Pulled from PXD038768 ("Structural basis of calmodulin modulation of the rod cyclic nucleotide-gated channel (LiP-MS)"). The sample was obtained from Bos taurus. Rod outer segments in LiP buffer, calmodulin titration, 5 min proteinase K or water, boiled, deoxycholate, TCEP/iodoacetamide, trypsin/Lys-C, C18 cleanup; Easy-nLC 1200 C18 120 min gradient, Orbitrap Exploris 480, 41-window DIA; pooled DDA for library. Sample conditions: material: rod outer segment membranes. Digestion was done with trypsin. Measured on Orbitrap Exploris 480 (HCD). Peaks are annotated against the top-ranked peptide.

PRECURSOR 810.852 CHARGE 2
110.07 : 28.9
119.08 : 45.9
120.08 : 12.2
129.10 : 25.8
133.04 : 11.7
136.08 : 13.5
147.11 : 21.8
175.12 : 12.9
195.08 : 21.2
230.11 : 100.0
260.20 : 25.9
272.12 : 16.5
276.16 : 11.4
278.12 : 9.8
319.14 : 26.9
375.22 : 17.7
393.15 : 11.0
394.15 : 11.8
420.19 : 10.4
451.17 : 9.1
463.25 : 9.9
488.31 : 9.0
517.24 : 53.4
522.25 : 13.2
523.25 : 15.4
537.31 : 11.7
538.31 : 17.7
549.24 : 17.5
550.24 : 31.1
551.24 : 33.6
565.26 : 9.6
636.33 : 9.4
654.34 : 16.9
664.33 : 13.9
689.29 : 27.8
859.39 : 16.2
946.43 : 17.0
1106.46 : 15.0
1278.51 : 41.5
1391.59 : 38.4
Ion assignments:
319.14  y2 +HY
517.24  y4 +PT
689.29  y6 +GD
859.39  y8 +GI
946.43  y9 +S
1106.46  y10 +C[+57.0215]
1278.51  y12 +GD
1391.59  y13 +L
230.11  b2 +TQ
110.07  imm(H)
133.04  imm(C(cam))
136.08  imm(Y)
Best hit: TQLGDC[+57.0215]SGIGDPTHY
Match probability: 99%
Cleavages seen: 8 of 14
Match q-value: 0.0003
Species: Bos taurus
Neutral mass: 1619.689 Da
Order not fixed by the main ion series: T1-Q2, G4-D5, G8-I9, G10-D11, P12-T13, H14-Y15